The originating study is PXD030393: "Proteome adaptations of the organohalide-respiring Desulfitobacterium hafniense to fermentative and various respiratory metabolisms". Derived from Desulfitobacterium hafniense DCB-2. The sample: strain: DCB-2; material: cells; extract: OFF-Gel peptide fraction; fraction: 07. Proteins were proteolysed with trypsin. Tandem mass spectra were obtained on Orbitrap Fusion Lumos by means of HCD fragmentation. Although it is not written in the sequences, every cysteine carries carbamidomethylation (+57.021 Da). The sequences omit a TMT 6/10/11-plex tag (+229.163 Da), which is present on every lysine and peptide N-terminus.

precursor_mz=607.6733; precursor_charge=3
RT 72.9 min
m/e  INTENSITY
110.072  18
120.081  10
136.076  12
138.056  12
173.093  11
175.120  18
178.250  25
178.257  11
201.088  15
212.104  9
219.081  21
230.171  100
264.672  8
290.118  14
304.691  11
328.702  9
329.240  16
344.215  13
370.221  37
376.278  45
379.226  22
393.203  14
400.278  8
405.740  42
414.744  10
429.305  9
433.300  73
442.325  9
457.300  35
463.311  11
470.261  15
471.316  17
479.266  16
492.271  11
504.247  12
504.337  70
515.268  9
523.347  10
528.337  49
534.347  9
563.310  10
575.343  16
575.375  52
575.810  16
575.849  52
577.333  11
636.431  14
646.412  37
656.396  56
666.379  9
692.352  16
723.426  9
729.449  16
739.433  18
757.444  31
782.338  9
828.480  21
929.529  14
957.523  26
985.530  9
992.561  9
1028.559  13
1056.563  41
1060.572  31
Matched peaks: 376.278 -> y1; 433.300 -> y2; 504.337 -> y3; 575.375 -> y4; 646.412 -> y5; 344.215 -> b2; 457.300 -> b3; 528.337 -> b4; 656.396 -> b5; 757.444 -> b6; 828.480 -> b7; 957.523 -> b8; 1028.559 -> b9; 739.433 -> b6-18; 429.305 -> a3; 729.449 -> a6; 929.529 -> a8; 290.118 -> internal-AM[Oxidation]A; 230.171 -> intact tag
Peptide matches:
1. GGLAQTAEAM[Oxidation]AAAGK (0.99)
Modifications: oxidation on M10
Elemental formula: C71[13C]8H135N19[15N]2O25S
Calculated mass: 1819.9868 Da
Precursor error: +6.2 ppm
Bonds covered: 13 of 14
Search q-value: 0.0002
Species: Desulfitobacterium hafniense
Neutral mass: 1819.998 Da